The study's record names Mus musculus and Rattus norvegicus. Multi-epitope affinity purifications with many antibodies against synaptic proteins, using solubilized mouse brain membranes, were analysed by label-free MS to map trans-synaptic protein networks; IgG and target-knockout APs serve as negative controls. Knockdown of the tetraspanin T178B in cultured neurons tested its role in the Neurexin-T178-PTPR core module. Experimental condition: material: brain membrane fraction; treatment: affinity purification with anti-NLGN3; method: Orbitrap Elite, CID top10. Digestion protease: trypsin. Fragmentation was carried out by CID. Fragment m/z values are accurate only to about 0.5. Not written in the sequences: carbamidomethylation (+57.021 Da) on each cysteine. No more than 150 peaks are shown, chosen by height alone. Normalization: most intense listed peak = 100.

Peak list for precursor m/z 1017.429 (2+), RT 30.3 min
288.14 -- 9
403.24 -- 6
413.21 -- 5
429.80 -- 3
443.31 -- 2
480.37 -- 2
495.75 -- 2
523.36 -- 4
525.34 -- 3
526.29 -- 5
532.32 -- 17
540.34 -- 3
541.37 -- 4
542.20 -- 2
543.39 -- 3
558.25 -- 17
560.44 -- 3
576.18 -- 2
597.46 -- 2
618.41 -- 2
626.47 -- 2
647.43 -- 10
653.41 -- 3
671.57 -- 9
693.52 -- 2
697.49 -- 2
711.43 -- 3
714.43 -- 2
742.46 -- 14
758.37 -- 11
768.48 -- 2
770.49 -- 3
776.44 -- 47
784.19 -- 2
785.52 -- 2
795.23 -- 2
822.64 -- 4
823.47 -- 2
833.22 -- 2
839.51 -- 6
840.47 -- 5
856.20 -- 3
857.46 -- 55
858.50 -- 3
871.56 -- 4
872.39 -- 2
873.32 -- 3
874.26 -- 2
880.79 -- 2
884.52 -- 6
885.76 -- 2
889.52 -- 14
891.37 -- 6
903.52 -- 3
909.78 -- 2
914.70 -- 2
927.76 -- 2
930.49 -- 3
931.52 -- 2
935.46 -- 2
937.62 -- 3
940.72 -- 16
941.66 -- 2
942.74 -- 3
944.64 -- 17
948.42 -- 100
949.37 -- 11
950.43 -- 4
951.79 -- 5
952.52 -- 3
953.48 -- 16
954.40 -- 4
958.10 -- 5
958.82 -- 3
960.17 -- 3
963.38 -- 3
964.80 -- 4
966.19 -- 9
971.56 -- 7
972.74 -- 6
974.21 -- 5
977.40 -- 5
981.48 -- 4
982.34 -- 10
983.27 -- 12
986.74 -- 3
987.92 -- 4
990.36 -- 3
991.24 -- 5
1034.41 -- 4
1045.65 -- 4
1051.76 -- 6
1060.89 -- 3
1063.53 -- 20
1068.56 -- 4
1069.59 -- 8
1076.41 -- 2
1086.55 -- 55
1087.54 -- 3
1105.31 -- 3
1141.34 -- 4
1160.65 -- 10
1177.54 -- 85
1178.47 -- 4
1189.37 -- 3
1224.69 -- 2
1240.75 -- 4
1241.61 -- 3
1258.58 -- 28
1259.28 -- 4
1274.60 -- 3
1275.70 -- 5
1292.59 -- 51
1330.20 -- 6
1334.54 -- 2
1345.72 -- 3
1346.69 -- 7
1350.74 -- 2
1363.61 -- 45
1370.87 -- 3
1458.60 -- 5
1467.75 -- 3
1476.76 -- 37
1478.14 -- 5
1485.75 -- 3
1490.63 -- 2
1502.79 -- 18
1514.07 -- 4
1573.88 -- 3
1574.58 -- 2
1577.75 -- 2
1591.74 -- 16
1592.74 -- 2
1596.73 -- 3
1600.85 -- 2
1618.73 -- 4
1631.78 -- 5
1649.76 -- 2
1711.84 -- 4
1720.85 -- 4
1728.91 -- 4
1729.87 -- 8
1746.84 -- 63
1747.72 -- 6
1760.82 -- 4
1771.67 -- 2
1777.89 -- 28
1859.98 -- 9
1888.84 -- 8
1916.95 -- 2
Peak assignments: 288.14 y2, 403.24 y3, 443.31 b4, 532.32 y4, 540.34 b5-H2O, 541.37 b5-NH3, 558.25 b5, 647.43 y5, 653.41 b6-H2O, 671.57 b6, 714.43 a7, 742.46 b7, 758.37 y6-H2O, 776.44 y6, 839.51 b8-H2O, 857.46 b8, 858.50 b8 13C, 889.52 y16^2, 891.37 y7, 944.64 y17-H2O^2, 948.42 y8, 949.37 y8 13C, 953.48 b9-H2O or y17^2, 971.56 b9, 1063.53 y9, 1068.56 b10-H2O, 1069.59 b10-NH3, 1086.55 b10, 1087.54 b10 13C, 1177.54 y10, 1178.47 y10 13C, 1258.58 b12, 1274.60 y11-H2O, 1292.59 y11, 1363.61 y12, 1458.60 y13-H2O, 1476.76 y13, 1502.79 b14, 1591.74 y14, 1592.74 y14 13C, 1631.78 b15, 1720.85 y15, 1746.84 b16, 1747.72 b16 13C, 1760.82 y16-NH3, 1777.89 y16, 1859.98 b17, 1888.84 y17-NH3
Assignment: KQGEDLADNDGDEDEDIR, probability 99%
Theoretical neutral mass: 2032.8458 Da
Explained intensity: 70%
Bonds covered: 16 of 17
Order taken from the database: K1-Q2